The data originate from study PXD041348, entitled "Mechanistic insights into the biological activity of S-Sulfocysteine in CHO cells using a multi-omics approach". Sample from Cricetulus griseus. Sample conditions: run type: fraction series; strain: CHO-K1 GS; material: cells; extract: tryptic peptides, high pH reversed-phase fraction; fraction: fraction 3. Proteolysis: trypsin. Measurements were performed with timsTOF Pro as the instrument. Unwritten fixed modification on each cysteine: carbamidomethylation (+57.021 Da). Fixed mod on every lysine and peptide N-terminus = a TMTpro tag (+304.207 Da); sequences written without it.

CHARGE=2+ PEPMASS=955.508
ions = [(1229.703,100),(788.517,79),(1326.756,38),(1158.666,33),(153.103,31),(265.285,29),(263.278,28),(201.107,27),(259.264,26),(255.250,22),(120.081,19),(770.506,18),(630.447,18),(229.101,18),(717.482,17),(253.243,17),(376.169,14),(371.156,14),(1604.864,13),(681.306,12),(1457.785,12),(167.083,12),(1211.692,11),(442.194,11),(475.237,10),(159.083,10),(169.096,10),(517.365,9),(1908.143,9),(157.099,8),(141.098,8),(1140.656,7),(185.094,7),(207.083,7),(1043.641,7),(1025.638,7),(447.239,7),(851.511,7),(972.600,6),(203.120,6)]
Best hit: VIISAPSADAPMFVMG (likely, 70%) or VILSAPSADAPMFVMG (unlikely, 25%)
Mass alone cannot separate the I and L versions.
Neutral mass: 1909.001 Da
Peak labels for the leading candidate:
120.081: imm(F)
169.096: int. AP
201.107: int. PM-CO
229.101: int. PM
371.156: int. PSAD
376.169: int. PMF
442.194: int. PSADA
475.237: int. PMFV
517.365: b2
630.447: b3
681.306: y6
717.482: b4
770.506: b5-H2O
788.517: b5
972.600: b7
1025.638: b8-H2O
1043.641: b8
1140.656: b9-H2O
1158.666: b9
1211.692: b10-H2O
1229.703: b10
1326.756: b11
1457.785: b12
1604.864: b13